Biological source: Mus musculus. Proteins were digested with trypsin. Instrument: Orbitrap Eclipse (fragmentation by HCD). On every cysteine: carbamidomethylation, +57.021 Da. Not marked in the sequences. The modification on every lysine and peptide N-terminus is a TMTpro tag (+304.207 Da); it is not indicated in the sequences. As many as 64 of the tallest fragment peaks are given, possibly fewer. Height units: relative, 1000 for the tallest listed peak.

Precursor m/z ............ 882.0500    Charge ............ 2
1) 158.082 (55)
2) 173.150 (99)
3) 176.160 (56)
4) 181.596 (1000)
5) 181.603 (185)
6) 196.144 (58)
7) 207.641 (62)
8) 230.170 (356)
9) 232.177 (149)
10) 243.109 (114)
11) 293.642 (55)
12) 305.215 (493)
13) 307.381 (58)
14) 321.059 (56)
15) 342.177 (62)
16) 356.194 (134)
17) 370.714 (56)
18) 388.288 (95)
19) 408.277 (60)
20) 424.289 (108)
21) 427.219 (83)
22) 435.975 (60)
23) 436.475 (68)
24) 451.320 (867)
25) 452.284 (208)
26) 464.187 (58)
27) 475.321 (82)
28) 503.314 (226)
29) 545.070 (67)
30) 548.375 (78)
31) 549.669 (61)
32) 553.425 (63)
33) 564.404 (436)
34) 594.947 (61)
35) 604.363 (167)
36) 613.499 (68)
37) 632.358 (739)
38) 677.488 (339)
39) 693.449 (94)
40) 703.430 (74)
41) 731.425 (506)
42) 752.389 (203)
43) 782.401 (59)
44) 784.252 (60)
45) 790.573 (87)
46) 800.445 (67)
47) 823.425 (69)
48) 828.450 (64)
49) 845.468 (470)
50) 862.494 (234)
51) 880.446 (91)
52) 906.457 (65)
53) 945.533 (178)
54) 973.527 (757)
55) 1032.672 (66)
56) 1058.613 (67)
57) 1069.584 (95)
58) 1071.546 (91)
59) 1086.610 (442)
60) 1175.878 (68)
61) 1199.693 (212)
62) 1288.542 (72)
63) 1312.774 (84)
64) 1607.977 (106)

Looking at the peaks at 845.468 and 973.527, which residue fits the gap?
The distance between the peaks is 128.059, which fits the residue mass of glutamine (Q), 128.059.

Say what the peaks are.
{"243.11": "int(NQ)", "305.22": "tag ion", "342.18": "int(VNQ)", "356.19": "int(NQI)", "451.32": "y1", "475.32": "a2", "503.31": "b2", "564.40": "y2", "604.36": "a3", "632.36": "b3", "677.49": "y3", "703.43": "a4", "731.43": "b4", "790.57": "y4", "828.45": "b5-NH3", "845.47": "b5", "945.53": "a6", "973.53": "b6", "1032.67": "y6", "1058.61": "a7", "1069.58": "b7-NH3", "1086.61": "b7", "1199.69": "b8", "1312.77": "b9"}

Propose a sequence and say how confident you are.
1. PTEVNQILIK - 99%

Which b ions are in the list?
b2, b3, b4, b5, b6, b7, b8 and b9.

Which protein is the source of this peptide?
Bifunctional epoxide hydrolase 2 (Ephx2, P34914), residues 530 to 539.

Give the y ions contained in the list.
y1, y2, y3, y4 and y6.